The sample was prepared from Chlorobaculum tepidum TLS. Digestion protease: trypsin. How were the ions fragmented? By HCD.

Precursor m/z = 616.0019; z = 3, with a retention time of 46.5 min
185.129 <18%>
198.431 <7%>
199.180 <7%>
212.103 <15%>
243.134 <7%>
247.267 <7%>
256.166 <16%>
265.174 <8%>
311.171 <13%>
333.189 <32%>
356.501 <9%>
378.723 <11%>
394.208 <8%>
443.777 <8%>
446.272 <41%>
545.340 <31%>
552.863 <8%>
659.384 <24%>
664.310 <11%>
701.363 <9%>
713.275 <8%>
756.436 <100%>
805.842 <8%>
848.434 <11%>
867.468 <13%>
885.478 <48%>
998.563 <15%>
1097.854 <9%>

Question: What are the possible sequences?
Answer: AIALAM[Oxidation]NFIEPNVISAR
P(correct): 99%

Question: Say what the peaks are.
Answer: y7 (756.436), y8 (885.478), y4 (446.272), y3 (333.189), y5 (545.340), y6 (659.384), b2 (185.129), b3 (256.166), internal-PN (212.103), y9 (998.563), y8-H2O (867.468), internal-PNV (311.171), y7++ (378.723), b8 (848.434), b7 (701.363), internal-IE (243.134)

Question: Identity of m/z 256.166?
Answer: Assignment for m/z 256.166: b3, i.e. the first 3 residues (AIA), charge 1+.

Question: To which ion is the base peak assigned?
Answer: The ion at m/z 756.436 is y7, corresponding to the last 7 residues (PNVISAR), charge 1+.

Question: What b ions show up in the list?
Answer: b2, b3, b7 and b8.

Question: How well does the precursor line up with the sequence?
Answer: Since the calculated m/z is 616.0012, the error works out to +1.1 ppm.